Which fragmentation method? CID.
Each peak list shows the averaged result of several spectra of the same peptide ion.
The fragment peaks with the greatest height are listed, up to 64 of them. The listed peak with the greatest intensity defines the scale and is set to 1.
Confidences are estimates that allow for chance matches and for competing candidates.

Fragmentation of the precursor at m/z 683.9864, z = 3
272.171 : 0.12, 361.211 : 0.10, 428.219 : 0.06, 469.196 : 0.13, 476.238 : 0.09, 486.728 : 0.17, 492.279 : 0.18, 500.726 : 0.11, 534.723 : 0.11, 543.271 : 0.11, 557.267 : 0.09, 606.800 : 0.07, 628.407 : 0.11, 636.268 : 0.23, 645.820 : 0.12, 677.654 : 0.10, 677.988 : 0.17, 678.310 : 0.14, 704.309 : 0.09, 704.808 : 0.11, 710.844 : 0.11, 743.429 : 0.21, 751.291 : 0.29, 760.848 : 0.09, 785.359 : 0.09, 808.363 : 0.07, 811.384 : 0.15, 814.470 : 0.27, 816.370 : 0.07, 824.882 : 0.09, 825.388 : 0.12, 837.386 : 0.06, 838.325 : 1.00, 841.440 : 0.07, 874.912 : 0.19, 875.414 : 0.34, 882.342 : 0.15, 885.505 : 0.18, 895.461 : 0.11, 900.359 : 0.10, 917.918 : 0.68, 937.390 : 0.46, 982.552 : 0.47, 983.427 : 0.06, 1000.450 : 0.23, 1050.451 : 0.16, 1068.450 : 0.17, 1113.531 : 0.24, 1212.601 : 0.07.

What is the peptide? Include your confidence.
SQWQLHGYIVSDC[+57.0215]DSVR
Estimated probability: 0.99

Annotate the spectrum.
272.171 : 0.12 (?), 361.211 : 0.10 (y3), 428.219 : 0.06 (WQL internal), 469.196 : 0.13 (y8(2+)), 476.238 : 0.09 (y4), 486.728 : 0.17 (?), 492.279 : 0.18 (?), 500.726 : 0.11 (b8(2+)), 534.723 : 0.11 (?), 543.271 : 0.11 (?), 557.267 : 0.09 (b9(2+)), 606.800 : 0.07 (b10(2+)), 628.407 : 0.11 (?), 636.268 : 0.23 (y5), 645.820 : 0.12 (?), 677.654 : 0.10 (?), 677.988 : 0.17 (?), 678.310 : 0.14 (prec-NH3(3+)), 704.309 : 0.09 (y12(2+)), 704.808 : 0.11 (y12(2+) 13C), 710.844 : 0.11 (?), 743.429 : 0.21 (?), 751.291 : 0.29 (y6), 760.848 : 0.09 (y13(2+)), 785.359 : 0.09 (?), 808.363 : 0.07 (?), 811.384 : 0.15 (?), 814.470 : 0.27 (?), 816.370 : 0.07 (y14-NH3(2+)), 824.882 : 0.09 (y14(2+)), 825.388 : 0.12 (y14(2+) 13C), 837.386 : 0.06 (b7), 838.325 : 1.00 (y7), 841.440 : 0.07 (?), 874.912 : 0.19 (?), 875.414 : 0.34 (?), 882.342 : 0.15 (?), 885.505 : 0.18 (?), 895.461 : 0.11 (?), 900.359 : 0.10 (?), 917.918 : 0.68 (y15(2+)), 937.390 : 0.46 (y8), 982.552 : 0.47 (?), 983.427 : 0.06 (b8-NH3), 1000.450 : 0.23 (b8), 1050.451 : 0.16 (?), 1068.450 : 0.17 (?), 1113.531 : 0.24 (b9), 1212.601 : 0.07 (b10).

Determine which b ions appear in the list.
b7, b8, b9 and b10.

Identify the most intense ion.
Ion: y7. m/z: 838.325. Corresponds to the last 7 residues (SDCDSVR), charge 1+.

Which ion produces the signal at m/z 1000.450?
At m/z 1000.450 the ion is b8, which denotes the first 8 residues (SQWQLHGY), charge 1+.

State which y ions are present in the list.
y3, y4, y5, y6, y7, y8, y12, y13, y14 and y15.